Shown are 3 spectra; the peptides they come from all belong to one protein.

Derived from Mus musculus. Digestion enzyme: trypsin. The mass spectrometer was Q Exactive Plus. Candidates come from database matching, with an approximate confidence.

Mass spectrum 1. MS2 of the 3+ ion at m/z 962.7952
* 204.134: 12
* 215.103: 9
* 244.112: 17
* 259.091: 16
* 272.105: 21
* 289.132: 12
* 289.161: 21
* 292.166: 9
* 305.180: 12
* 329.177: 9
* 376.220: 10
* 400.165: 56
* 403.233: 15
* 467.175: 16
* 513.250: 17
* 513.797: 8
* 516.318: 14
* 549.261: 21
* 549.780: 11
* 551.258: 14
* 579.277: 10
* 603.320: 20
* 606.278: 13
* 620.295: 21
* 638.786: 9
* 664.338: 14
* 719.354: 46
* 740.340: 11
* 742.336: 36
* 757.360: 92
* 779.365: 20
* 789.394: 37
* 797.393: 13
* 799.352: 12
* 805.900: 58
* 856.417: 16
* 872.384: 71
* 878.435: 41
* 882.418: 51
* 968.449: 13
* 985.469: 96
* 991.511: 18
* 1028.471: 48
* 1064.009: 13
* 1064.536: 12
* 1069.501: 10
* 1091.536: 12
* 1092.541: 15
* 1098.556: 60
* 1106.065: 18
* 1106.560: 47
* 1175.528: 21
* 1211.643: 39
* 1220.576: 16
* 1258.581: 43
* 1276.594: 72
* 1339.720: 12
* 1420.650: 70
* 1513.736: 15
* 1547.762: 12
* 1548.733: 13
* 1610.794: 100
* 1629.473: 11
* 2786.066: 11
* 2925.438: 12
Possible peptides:
  KYESAYGTQFTPC[Propionamide]QLLLDHANNSSK [85%]
Fragment matches:
y5: 549.261
y6: 620.295
y7: 757.360
y8: 872.384
y9: 985.469
y10: 1098.556
y10++: 549.780
y11: 1211.643
y12: 1339.720
y13: 1513.736
y14: 1610.794
y14++: 805.900
y15++: 856.417
b2: 292.166
b5: 579.277
b6: 742.336
b7: 799.352
b9: 1028.471
b10: 1175.528
b11: 1276.594
b11++: 638.786
y7-NH3: 740.340
y9-NH3: 968.449
y14-NH3++: 797.393
y19-H2O++: 1064.009
b11-H2O: 1258.581
internal PC[Propionamide]-CO: 244.112
internal PC[Propionamide]: 272.105
internal PC[Propionamide]Q: 400.165
internal PC[Propionamide]QL: 513.250

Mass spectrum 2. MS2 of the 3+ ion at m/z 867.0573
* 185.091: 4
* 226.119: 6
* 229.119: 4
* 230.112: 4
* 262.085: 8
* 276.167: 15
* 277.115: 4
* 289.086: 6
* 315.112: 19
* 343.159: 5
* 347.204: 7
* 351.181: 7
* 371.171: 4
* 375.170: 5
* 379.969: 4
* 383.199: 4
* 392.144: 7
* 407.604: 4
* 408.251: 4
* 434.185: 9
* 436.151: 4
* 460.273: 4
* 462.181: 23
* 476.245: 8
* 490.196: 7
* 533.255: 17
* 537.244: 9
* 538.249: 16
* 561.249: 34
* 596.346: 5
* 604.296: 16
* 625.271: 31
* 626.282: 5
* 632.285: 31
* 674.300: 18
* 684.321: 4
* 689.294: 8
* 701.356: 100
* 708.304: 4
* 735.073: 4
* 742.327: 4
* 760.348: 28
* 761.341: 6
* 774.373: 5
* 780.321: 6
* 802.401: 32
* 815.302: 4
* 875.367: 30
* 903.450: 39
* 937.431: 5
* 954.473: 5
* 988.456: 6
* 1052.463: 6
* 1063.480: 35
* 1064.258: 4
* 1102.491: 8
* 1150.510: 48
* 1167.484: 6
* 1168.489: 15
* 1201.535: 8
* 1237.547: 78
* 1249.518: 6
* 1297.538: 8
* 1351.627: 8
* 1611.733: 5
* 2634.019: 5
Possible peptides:
  PGC[Carbamidomethyl]FVAGADINM[Oxidation]LSSC[Carbamidomethyl]TTPQEATR [99%]
Fragment matches:
y2: 276.167
y3: 347.204
y4: 476.245
y5: 604.296
y6: 701.356
y6++: 351.181
y7: 802.401
y8: 903.450
y9: 1063.480
y10: 1150.510
y11: 1237.547
y14: 1611.733
b3: 315.112
b4: 462.181
b5: 561.249
b6: 632.285
b7: 689.294
b8: 760.348
b9: 875.367
b10: 988.456
b11: 1102.491
b12: 1249.518
y4-NH3++: 230.112
y6-NH3: 684.321
b8-H2O: 742.327
a4: 434.185
a5: 533.255
internal PQ: 226.119
internal DI: 229.119
internal NM[Oxidation]: 262.085
internal DIN: 343.159
internal INM[Oxidation]: 375.170
internal SSC[Carbamidomethyl]T: 436.151
internal DINM[Oxidation]: 490.196

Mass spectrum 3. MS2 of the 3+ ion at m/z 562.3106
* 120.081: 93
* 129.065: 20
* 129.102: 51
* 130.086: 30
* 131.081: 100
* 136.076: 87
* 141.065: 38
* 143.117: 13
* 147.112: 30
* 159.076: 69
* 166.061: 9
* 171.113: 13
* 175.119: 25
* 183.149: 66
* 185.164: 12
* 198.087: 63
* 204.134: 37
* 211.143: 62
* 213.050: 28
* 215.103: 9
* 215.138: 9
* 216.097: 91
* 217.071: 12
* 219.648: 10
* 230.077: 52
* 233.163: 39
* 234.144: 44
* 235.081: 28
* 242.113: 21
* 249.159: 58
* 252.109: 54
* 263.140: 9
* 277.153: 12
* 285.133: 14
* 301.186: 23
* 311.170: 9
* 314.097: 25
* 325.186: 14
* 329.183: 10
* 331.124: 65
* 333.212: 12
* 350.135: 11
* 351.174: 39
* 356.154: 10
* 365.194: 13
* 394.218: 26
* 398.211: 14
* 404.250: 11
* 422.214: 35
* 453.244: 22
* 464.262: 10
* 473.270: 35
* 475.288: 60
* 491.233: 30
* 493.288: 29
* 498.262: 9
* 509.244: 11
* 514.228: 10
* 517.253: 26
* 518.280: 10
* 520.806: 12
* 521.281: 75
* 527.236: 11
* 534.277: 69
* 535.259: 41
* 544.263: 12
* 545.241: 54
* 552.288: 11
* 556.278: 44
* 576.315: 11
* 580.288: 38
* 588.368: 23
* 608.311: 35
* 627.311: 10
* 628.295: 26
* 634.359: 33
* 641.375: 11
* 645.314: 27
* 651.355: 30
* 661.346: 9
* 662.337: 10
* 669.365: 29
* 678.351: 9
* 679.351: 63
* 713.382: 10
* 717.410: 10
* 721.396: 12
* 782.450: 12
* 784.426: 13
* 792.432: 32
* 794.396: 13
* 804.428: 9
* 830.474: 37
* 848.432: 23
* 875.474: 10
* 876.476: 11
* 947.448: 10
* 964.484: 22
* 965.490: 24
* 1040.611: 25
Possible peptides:
  ASNTSALPINQIAAVSK [99%]
Fragment matches:
y1: 147.112
y2: 234.144
y3: 333.212
y4: 404.250
y5: 475.288
y6: 588.368
y8: 830.474
y10: 1040.611
y10++: 520.806
b2: 159.076
b7: 645.314
y1-H2O: 129.102
y1-NH3: 130.086
b2-H2O: 141.065
b4-H2O: 356.154
b6-H2O: 514.228
b7-H2O: 627.311
b7-NH3: 628.295
a2: 131.081
internal PIN: 325.186
internal AAVS: 329.183
internal PINQ: 453.244

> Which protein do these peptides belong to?
Trifunctional enzyme subunit alpha, mitochondrial (Hadha, Q8BMS1).

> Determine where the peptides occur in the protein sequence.
PGCFVAGADINMLSSCTTPQEATR (95-118), ASNTSALPINQIAAVSK (473-489), KYESAYGTQFTPCQLLLDHANNSSK (735-759).

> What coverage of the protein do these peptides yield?
Coverage = 66/763 residues = 9%.